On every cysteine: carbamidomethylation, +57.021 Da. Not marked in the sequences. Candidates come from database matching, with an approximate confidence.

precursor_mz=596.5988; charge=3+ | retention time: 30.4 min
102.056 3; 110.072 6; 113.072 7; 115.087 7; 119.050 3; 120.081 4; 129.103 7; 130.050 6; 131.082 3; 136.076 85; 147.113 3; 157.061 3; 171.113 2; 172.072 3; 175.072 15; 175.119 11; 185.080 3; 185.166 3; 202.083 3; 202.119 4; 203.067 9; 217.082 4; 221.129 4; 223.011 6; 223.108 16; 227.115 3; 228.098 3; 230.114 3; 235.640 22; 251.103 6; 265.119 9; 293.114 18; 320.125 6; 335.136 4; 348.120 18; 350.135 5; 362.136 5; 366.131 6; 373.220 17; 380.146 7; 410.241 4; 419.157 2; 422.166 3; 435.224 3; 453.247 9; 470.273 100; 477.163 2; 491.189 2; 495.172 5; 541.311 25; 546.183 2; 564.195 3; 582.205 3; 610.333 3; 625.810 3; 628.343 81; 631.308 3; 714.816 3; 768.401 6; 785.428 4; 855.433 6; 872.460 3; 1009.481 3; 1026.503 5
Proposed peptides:
#1 DSYESYGNSR[+0.9840]SAPPTR (high)
Formula: C74H110N22O30
Calculated monoisotopic mass: 1786.7758 Da
Bond coverage: 11 of 15
From protein: RNA-binding motif protein, X chromosome (RBMX, P38159)
Residues: 283-298
Neutral mass: 1786.775 Da
Residues whose order the peaks leave open: D1-S2, Y6-N8, P14-T15
Peak identities:
- 470.273: y(4)+
- 136.076: Y immonium
- 628.343: y(6)+
- 541.311: y(5)+
- 235.640: y(4)++
- 348.120: b(3)-H2O+
- 293.114: internal YE
- 373.220: y(3)+
- 223.108: internal SY-CO
- 175.072: a(2)+
- 175.119: y(1)+
- 203.067: b(2)+
- 265.119: internal YE-CO
- 453.247: y(4)-NH3+
- 380.146: internal SYE
- 251.103: internal SY
- 366.131: b(3)+
- 855.433: y(8)-NH3+
- 768.401: y(7)-NH3+
- 495.172: b(4)+
- 1026.503: y(10)-NH3+
- 362.136: internal SYE-H2O
- 217.082: internal ES
- 785.428: y(7)+
- 335.136: internal YGN
- 564.195: b(5)-H2O+
- 872.460: y(8)+
- 422.166: internal SYGN
- 610.333: y(6)-H2O+
- 102.056: E immonium
- 202.083: internal NS
- 582.205: b(5)+
- 172.072: internal GN
- 477.163: b(4)-H2O+

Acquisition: Sample: Homo sapiens. Sample details: material: kidney tissue; method: LC-MS/MS, Q Exactive HF. Digestion enzyme: trypsin. Fragmentation method: HCD.